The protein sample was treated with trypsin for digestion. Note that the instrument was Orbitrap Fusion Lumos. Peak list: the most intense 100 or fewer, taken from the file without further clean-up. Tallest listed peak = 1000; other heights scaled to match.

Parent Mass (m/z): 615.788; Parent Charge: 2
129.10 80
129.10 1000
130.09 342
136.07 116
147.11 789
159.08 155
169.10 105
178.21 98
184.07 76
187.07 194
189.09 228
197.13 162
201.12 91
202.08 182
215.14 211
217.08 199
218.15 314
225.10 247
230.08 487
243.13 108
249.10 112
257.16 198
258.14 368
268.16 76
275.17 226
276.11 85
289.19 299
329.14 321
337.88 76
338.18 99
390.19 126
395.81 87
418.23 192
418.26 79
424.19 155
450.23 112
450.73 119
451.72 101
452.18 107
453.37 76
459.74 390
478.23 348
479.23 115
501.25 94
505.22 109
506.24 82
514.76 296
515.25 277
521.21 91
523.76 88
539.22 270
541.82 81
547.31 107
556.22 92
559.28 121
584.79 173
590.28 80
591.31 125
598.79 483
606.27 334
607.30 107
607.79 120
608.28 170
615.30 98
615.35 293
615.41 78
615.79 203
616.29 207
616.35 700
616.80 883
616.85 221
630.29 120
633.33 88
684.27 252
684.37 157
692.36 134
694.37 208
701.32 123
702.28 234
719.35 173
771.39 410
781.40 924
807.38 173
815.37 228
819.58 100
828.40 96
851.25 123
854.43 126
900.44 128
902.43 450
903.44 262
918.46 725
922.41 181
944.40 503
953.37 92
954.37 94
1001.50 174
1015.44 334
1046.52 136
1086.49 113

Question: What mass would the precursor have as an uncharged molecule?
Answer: A neutral mass of 1229.561 Da follows from (m/z − 1.00728) × 2.

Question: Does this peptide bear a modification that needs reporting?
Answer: No, none.

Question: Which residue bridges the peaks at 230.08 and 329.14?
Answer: A difference of 99.06 is observed; it matches valine (V), residue mass 99.07.

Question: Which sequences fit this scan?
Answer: NDVMSHEASLK (confidence 99%)

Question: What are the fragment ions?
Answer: 129.10 -> y1-H2O, 130.09 -> y1-NH3, 147.11 -> y1, 202.08 -> a2, 230.08 -> b2, 329.14 -> b3, 418.26 -> y4, 451.72 -> y8^2, 501.25 -> y9^2, 547.31 -> y5, 615.79 -> precursor^2, 616.29 -> precursor^2+i, 684.27 -> b6, 684.37 -> y6, 771.39 -> y7, 902.43 -> y8, 903.44 -> y8+i, 953.37 -> b9-H2O, 954.37 -> b9-NH3, 1001.50 -> y9

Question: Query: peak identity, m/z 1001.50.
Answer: m/z 1001.50 is assigned as y9, that is, the last 9 residues (VMSHEASLK), charge 1+.